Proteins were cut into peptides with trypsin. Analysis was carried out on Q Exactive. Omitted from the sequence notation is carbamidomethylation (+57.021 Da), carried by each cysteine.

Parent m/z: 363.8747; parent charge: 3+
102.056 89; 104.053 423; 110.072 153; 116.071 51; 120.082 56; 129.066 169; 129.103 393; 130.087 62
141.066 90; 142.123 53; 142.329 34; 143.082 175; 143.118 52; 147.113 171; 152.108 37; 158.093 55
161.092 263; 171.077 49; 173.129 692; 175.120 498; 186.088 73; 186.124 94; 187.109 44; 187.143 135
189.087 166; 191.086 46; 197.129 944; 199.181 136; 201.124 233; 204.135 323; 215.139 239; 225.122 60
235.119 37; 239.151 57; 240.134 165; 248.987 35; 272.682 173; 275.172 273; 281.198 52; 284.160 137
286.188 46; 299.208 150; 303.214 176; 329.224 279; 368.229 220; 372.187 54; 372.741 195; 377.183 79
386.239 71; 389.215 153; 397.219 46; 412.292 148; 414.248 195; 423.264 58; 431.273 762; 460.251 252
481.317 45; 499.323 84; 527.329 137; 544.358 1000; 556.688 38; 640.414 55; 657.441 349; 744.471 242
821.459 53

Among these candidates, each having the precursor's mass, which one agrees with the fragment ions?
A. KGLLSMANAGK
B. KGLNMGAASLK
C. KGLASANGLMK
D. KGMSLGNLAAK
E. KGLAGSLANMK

A

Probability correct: 99%
Fragment ions: 147.11 is y_1 | 204.14 is y_2 | 275.17 is y_3 | 389.22 is y_4 | 460.25 is y_5 | 186.12 is b_2 | 299.21 is b_3 | 412.29 is b_4 | 499.32 is b_5 | 129.10 is y_1-18 | 130.09 is y_1-17 | 187.11 is y_2-17 | 372.19 is y_4-17 | 281.20 is b_3-18 | 481.32 is b_5-18 | 104.05 is Imm-M